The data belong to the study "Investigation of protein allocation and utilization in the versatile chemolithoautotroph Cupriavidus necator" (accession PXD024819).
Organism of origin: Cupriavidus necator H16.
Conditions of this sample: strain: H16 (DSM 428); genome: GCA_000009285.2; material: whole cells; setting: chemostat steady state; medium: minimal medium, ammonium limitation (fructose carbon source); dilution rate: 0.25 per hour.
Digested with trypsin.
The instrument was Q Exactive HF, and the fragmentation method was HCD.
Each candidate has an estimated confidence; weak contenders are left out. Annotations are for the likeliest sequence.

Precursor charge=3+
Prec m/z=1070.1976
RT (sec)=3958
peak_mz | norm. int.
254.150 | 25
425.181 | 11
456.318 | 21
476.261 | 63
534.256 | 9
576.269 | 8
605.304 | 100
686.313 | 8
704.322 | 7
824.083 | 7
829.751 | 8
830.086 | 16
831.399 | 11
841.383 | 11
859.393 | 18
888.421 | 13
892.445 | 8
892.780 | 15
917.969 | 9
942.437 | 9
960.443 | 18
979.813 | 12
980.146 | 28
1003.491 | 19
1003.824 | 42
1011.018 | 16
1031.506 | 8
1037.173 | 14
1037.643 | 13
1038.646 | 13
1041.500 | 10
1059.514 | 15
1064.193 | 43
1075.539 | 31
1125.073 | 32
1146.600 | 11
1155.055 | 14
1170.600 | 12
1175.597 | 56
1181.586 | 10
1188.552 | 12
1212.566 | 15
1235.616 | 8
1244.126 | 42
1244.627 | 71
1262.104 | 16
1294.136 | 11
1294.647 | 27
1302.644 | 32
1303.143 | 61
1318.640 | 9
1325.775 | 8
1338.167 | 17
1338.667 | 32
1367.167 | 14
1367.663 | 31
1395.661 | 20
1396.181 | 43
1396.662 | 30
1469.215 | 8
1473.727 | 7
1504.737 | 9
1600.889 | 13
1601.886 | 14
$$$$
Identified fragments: 476.261 [y4], 605.304 [y5 +E], 888.421 [y8 +PAD], 917.969 [y16^2], 1011.018 [y18^2 +SV], 1075.539 [y19^2 +E], 1125.073 [y20^2 +V], 1175.597 [y21^2 +T], 1244.126 [y22^2 +H], 1294.647 [y23^2 +T], 1338.167 [y24^2 +S], 1469.215 [y26^2 +FD], 979.813 [y26^3], 1504.737 [y27^2 +A], 1003.491 [y27^3], 1037.173 [y28^3 +T], 534.256 [b5], 859.393 [b8 +STH], 960.443 [b9 +T], 1059.514 [b10 +V], 1188.552 [b11 +E], 1473.727 [b14 +SVV], 1302.644 [b24^2], 1367.167 [b25^2 +E], 1235.616 [y22-NH3^2], 254.150 [b3-H2O], 704.322 [b7-H2O], 841.383 [b8-H2O], 942.437 [b9-H2O], 1041.500 [b10-H2O], 1294.136 [b24-NH3^2], 831.399 [a8], 1064.193 [prec-H2O^3], 980.146 [y26^3+i], 1003.824 [y27^3+i], 1244.627 [y22^2+i], 1303.143 [b24^2+i], 1338.667 [y24^2+i], 1367.663 [b25^2+i]
Shortlist: {"VTAFDSTHTVESVVMSFIVNRPADEPGFR": "99%"}
Formula: C142H218N38O45S | Share of listed intensity explained: 74% | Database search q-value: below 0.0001 | Precursor neutral mass: 3207.571 Da | Residues the ladder does not order: F4-D5, S12-V13, M15-R21, P22-D24, P26-R29